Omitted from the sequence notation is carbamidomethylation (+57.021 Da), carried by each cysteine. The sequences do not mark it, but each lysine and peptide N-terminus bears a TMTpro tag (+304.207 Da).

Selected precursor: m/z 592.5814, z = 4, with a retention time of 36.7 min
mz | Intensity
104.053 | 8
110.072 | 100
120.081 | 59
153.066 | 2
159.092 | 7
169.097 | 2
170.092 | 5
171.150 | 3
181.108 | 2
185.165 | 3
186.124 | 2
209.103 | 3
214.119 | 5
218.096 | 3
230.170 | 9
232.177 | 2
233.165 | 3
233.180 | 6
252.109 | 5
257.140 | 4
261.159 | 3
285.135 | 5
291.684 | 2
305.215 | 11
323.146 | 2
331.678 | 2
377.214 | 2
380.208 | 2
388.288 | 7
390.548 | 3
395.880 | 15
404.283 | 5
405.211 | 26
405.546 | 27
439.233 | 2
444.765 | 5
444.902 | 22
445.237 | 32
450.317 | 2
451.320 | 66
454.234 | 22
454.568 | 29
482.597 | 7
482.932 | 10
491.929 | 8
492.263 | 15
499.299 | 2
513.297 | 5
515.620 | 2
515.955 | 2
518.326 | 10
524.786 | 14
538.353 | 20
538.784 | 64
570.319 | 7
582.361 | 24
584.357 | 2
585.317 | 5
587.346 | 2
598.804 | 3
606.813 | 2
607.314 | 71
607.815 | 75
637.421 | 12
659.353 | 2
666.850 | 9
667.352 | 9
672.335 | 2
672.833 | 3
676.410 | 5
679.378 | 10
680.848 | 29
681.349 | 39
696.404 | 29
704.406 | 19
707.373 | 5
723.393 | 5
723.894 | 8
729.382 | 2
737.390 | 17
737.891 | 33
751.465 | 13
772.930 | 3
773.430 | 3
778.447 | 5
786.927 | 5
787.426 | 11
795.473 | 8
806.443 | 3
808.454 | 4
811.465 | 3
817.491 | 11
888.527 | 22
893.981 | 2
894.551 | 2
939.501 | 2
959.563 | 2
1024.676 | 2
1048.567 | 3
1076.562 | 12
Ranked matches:
1) YREWHHFLVVNMK | 0.99
PTMs: only the fixed ones
From protein: Phosphatidylethanolamine-binding protein 1 (PEBP1, P30086)
Species: Homo sapiens
Measured neutral mass: 2366.296 Da
Order taken from the database: Y1-E3
Peak labels: [(104.053, "immonium M"), (110.072, "immonium H"), (120.081, "immonium F"), (159.092, "immonium W"), (186.124, "internal-VN-CO"), (214.119, "internal-VN"), (233.165, "internal-FL-CO"), (257.140, "internal-HF-CO"), (261.159, "internal-FL"), (285.135, "internal-HF"), (291.684, "y2 2+"), (305.215, "tag ion"), (377.214, "b3 2+"), (405.211, "b6 3+"), (405.546, "b6 3+ isotope"), (451.320, "y1"), (454.234, "b7 3+"), (454.568, "b7 3+ isotope"), (491.929, "b8 3+"), (538.784, "b5 2+"), (582.361, "y2"), (598.804, "b6-NH3 2+"), (607.314, "b6 2+"), (607.815, "b6 2+ isotope"), (672.335, "b7-NH3 2+"), (672.833, "b7-NH3 2+ isotope"), (679.378, "y3-NH3"), (680.848, "b7 2+"), (681.349, "b7 2+ isotope"), (696.404, "y3"), (737.390, "b8 2+"), (778.447, "y4-NH3"), (786.927, "b9 2+"), (795.473, "y4"), (939.501, "b4"), (1048.567, "a5"), (1076.562, "b5")]
Probable second peptide in the scan: VNWLAHNVSK, 3+, precursor 592.69. Ions: b2 518.326, y2 538.353, y3 637.421, b3 704.406, y4 751.465, b4 817.491, b5 888.527, y6 959.563

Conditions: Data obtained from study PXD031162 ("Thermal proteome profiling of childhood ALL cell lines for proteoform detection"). The sample was taken from Homo sapiens. Sample details: material: cells; health: childhood B cell precursor acute lymphoblastic leukemia; extract: soluble protein after heat treatment; fraction: 56. Protease for the digest: trypsin. MS instrument: Q Exactive HF | fragmentation: HCD.